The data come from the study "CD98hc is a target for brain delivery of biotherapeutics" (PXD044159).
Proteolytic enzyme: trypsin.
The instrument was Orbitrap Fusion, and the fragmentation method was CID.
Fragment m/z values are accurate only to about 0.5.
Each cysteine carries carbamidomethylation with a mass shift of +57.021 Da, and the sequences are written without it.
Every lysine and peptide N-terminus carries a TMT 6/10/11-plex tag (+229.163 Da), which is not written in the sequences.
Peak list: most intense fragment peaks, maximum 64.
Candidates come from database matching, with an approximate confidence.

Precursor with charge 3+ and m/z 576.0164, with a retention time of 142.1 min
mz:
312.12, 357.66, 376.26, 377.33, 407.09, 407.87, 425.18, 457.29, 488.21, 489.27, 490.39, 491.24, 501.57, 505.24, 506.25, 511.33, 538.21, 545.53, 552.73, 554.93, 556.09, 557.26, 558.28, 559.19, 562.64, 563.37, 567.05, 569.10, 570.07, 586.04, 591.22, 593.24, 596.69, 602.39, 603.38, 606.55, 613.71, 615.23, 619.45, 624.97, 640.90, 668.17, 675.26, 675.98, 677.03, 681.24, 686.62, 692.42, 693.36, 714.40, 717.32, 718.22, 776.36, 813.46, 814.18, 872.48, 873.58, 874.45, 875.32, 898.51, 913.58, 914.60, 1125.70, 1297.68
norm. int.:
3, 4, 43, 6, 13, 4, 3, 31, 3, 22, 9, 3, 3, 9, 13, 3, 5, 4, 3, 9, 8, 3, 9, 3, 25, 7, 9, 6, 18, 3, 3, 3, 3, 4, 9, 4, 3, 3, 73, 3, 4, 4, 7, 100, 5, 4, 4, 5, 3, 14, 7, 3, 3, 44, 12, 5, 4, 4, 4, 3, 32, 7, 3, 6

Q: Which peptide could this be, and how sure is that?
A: CPGAVVPVDLLK (confident)

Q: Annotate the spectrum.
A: 376.26 (y1), 377.33 (y1+i), 407.09 (b6^2), 457.29 (y6^2), 489.27 (y2), 490.39 (y2+i), 505.24 (b8^2), 562.64 (b9^2), 570.07 (precursor-18^3), 602.39 (y3), 615.23 (b4), 619.45 (b10^2), 675.98 (b11^2), 714.40 (b5), 813.46 (b6), 913.58 (y6), 914.60 (y6+i)

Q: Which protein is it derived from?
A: Constitutive coactivator of PPAR-gamma-like protein 2 (FAM120C, Q9NX05), residues 14 to 25.

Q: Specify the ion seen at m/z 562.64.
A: Peak m/z 562.64 -> b9^2: the first 9 residues (CPGAVVPVD), charge 2+.

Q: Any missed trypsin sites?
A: No, none.

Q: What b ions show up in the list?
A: b4, b5, b6, b8, b9, b10 and b11.